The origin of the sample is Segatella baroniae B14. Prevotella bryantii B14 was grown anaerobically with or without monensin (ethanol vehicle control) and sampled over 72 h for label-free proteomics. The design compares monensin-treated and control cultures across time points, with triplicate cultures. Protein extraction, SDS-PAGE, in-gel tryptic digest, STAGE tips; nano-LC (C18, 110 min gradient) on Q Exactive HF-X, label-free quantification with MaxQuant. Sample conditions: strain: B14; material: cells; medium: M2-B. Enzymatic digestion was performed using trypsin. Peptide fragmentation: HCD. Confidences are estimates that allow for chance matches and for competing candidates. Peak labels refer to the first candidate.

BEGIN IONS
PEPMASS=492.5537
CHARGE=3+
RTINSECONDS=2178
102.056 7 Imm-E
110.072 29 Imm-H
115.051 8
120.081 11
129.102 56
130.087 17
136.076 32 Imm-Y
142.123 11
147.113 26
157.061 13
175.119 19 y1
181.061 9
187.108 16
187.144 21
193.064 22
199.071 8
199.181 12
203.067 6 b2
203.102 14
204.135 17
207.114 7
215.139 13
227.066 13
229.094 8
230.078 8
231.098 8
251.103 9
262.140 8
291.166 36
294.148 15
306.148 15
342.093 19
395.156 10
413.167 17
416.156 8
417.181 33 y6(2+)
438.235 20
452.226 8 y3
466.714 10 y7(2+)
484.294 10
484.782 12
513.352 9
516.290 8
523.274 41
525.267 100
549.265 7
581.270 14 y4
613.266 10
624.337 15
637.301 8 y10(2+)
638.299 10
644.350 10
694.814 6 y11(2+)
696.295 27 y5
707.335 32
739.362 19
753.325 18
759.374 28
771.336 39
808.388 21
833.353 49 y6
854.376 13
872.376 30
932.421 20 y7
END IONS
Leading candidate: SDNNLVHDENYR
Confidence in the match: firm, 99%
Mods: none | Molecular formula: C60H90N20O24 | Precursor mass error: -3.0 ppm | Intensity explained: 23% | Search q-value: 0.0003 | Precursor neutral mass: 1474.639 Da
Probably mixed in: EDDVSFSGK, 2+, precursor 492.22. Ions: y1 147.113, y2 204.135, y3 291.166, y4 438.235, y5 525.267, y6 624.337, y7 739.362